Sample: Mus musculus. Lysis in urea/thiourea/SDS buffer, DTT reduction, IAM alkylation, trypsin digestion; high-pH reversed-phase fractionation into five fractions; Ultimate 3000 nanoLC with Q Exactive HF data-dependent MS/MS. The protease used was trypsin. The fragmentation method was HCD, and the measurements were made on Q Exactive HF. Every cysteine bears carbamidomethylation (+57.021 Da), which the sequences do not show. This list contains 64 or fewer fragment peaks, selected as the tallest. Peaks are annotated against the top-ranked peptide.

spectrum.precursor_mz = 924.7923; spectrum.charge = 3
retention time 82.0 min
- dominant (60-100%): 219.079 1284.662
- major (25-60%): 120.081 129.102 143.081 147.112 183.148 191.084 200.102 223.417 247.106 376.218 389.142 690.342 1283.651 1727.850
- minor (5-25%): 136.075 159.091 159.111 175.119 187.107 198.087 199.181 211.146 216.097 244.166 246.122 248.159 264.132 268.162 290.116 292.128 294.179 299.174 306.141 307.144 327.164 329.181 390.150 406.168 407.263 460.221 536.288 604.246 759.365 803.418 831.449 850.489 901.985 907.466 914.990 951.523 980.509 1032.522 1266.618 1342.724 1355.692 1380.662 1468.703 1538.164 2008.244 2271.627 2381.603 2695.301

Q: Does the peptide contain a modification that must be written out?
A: No, none.

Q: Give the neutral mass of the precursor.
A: 2771.355 Da, obtained as 3 × (m/z − 1.00728).

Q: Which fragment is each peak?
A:
y1 +K	147.112
y4 +TGA	376.218
y5 2+ +D	246.122
y8 +GAA	690.342
y9 +L	803.418
y12 +GTA	1032.522
y14 +FS	1266.618
y15 +N	1380.662
y16 2+ +H	759.365
y18 +PI	1727.850
b2 +SM	219.079
b3 +A	290.116
b5 +QW	604.246
y1-H2O	129.102
a2	191.084
internal GAA	200.102
internal FSG	292.128
internal LNT	329.181
internal NFSG	406.168
immonium F	120.081
immonium W	159.091

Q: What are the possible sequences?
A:
- SMAQWLNTLPIHNFSGTALGAADTGAK | secure

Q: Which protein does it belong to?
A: Pseudouridylate synthase 1 homolog (Pus1, Q9WU56), residues 382 to 408.

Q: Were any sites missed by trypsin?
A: Missed cleavages: none.

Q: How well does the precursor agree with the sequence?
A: Since the calculated m/z is 924.7973, the error works out to -5.4 ppm.